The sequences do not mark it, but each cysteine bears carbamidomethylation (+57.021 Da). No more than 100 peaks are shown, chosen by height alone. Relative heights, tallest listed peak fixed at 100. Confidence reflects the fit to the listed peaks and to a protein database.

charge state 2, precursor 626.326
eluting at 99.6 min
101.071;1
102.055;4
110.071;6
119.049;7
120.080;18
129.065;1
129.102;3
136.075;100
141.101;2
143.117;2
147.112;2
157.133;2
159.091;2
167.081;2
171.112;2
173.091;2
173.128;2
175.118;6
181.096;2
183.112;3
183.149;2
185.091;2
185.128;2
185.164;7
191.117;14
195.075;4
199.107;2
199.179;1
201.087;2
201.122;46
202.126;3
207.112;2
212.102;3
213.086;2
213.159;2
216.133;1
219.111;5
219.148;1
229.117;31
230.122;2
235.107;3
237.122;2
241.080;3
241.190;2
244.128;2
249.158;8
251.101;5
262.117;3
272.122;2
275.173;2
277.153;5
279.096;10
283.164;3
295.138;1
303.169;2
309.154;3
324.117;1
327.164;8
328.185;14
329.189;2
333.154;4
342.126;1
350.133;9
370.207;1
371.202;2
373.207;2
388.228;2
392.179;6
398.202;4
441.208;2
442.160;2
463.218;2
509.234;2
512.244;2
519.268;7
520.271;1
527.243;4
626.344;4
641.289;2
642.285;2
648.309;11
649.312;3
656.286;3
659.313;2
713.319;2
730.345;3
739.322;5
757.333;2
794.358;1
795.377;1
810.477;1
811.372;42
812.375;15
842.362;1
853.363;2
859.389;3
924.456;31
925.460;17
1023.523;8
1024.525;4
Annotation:
102.055  imm. E
136.075  imm. Y
175.118  y1
185.164  int LV-CO
201.122  a2
202.126  a2 isotope
213.159  int LV
229.117  b2
230.122  b2 isotope
249.158  int IY-CO
277.153  int IY
328.185  b3
329.189  b3 isotope
371.202  y3-NH3
388.228  y3
519.268  y4
520.271  y4 isotope
648.309  y5
649.312  y5 isotope
811.372  y6
812.375  y6 isotope
924.456  y7
925.460  y7 isotope
1023.523  y8
1024.525  y8 isotope
Hits: {"DLVIYEMNVR": "99%"}
Matched intensity: 62%; Bond coverage: 7 of 9; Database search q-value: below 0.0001; Order taken from the database: D1-L2, N8-V9

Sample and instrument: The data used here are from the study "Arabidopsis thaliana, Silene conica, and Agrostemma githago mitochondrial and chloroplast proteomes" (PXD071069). Experimental condition: organism: Arabidopsis thaliana; strain: Col-0; material: purified chloroplasts from rosette leaves; time: about 9 weeks after sowing; medium: potting mix, short day (10 h light); extract: PreOmics iST lysis, S-trap tryptic digest. Cleaved with trypsin. How were the spectra acquired? On Q Exactive HF, using HCD.